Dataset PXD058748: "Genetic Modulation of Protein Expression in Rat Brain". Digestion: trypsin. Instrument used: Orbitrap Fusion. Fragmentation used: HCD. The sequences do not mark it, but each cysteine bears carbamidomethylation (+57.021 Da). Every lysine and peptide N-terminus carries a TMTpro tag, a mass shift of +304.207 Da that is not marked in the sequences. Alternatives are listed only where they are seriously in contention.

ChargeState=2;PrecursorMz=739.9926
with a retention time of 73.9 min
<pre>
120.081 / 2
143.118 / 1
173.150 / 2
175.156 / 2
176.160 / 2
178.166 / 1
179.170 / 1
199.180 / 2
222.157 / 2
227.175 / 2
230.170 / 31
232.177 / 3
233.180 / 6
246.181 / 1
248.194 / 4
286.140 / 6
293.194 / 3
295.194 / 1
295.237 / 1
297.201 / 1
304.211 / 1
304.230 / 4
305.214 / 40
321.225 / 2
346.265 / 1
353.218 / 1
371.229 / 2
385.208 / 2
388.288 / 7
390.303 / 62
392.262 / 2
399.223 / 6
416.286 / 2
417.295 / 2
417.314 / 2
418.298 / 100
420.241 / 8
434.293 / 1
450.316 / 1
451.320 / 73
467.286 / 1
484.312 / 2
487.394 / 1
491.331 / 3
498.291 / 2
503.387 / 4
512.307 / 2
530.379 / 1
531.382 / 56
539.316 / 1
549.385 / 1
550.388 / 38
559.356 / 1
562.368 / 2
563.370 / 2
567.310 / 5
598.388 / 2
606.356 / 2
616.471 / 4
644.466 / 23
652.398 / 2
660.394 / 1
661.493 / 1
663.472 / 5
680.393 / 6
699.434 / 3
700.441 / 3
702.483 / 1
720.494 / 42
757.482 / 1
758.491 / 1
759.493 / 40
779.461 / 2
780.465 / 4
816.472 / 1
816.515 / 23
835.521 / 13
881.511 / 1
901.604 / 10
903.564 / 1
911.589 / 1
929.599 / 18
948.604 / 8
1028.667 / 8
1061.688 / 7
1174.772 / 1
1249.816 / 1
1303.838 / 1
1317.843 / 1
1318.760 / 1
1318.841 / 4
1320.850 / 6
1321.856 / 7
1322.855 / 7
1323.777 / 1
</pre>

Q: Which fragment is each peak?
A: 199.180 (int LI-CO), 227.175 (int LI), 286.140 (int IDG), 305.214 (tag ion), 385.208 (int DGIV), 390.303 (a1), 399.223 (int LIDG), 418.298 (b1), 434.293 (y1-NH3), 451.320 (y1), 503.387 (a2), 531.382 (b2), 550.388 (y2), 616.471 (a3), 644.466 (b3), 663.472 (y3), 702.483 (y4-H2O), 720.494 (y4), 759.493 (b4), 816.515 (b5), 835.521 (y5), 901.604 (a6), 911.589 (b6-H2O), 929.599 (b6), 948.604 (y6), 1028.667 (b7), 1061.688 (y7)

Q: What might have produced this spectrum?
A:
  ILIDGIVK, probability 99%

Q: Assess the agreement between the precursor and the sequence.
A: Calculated m/z 739.9937 implies an error of -1.5 ppm.

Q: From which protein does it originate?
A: Sodium channel regulatory subunit beta-4 (Scn4b, Q7M730), residues 78 to 85.